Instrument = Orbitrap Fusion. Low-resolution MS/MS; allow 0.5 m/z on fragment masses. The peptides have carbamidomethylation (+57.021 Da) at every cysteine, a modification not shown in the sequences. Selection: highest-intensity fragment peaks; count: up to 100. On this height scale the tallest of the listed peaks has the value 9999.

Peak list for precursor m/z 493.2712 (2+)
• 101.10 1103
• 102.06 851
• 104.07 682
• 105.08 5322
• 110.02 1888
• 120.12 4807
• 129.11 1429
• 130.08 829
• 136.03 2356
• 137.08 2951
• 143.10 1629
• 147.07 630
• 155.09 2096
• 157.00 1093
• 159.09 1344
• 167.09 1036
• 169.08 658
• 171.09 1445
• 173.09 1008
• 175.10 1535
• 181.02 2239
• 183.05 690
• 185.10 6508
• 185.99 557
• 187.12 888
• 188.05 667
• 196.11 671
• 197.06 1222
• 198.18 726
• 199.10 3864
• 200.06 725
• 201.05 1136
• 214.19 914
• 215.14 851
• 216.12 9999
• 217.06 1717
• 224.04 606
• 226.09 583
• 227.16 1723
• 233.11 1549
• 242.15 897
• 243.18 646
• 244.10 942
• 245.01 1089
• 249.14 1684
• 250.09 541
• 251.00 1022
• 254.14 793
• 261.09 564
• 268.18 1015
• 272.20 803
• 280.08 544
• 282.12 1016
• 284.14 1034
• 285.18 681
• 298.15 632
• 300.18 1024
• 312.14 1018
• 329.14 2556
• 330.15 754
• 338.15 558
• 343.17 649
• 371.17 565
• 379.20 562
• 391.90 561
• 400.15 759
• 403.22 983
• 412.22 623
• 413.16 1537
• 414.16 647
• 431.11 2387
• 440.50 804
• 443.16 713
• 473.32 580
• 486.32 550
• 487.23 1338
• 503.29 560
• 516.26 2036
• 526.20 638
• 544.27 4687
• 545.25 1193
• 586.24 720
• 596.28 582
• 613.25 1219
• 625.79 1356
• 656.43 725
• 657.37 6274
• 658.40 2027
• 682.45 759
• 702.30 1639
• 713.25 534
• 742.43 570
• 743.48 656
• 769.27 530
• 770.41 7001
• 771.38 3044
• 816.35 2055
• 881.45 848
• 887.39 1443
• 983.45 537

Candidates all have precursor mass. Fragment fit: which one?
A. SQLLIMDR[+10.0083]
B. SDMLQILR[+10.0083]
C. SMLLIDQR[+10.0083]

Candidate A: SQLLIMDR[+10.0083]. Matching b and y ions: 9 for A, 3 for B and 1 for C.

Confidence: high
Interpreted peaks: 104.07 [immonium M]; 167.09 [y1-H2O]; 185.10 [y1]; 199.10 [b2-NH3]; 216.12 [b2]; 282.12 [y2-H2O]; 300.18 [y2]; 312.14 [b3-NH3]; 329.14 [b3]; 413.16 [y3-H2O]; 431.11 [y3]; 526.20 [y4-H2O]; 544.27 [y4]; 545.25 [y4 iso1]; 657.37 [y5]; 658.40 [y5 iso1]; 770.41 [y6]; 771.38 [y6 iso1]; 881.45 [y7-NH3]